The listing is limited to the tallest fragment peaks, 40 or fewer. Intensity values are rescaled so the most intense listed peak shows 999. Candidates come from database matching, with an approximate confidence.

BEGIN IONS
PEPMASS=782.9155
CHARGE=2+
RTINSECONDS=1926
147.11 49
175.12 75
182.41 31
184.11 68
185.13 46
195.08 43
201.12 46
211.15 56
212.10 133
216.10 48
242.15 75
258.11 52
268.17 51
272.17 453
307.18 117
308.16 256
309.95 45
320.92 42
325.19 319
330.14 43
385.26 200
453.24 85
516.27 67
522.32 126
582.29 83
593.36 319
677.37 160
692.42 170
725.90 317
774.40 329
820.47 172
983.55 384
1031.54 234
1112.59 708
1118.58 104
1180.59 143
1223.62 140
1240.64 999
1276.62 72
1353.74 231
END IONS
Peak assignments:
- y1 +R, 175.12
- y2 +P, 272.17
- y3 +I, 385.26
- y4 +H, 522.32
- y5 +A, 593.36
- y6 +V, 692.42
- y7 +Q, 820.47
- y8 +Y, 983.55
- y9 +E, 1112.59
- y10 +Q, 1240.64
- y11 +I, 1353.74
- y11^2, 677.37
- y12^2 +P, 725.90
- b2 +NP, 212.10
- b3 +I, 325.19
- b4 +Q, 453.24
- b5 +E, 582.29
- b10, 1180.59
- y10-NH3, 1223.62
- b2-NH3, 195.08
- b3-H2O, 307.18
- b3-NH3, 308.16
- b11-NH3, 1276.62
- a2, 184.11
- precursor-NH3^2, 774.40
- int. PI, 211.15
- int. IQ, 242.15
- int. QE, 258.11
Sequences that fit:
#1 NPIQEYQVAHIPR - 99%
PTMs: none | Molecular formula: C70H109N21O20 | Bond coverage: 12 of 12 | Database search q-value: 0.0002 | Precursor neutral mass: 1563.816 Da | Stretches of unproven order: none

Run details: Sample species: Arabidopsis thaliana. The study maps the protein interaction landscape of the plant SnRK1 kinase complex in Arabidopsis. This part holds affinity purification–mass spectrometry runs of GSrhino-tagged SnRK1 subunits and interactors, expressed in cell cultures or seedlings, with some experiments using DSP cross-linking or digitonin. The protease used was trypsin.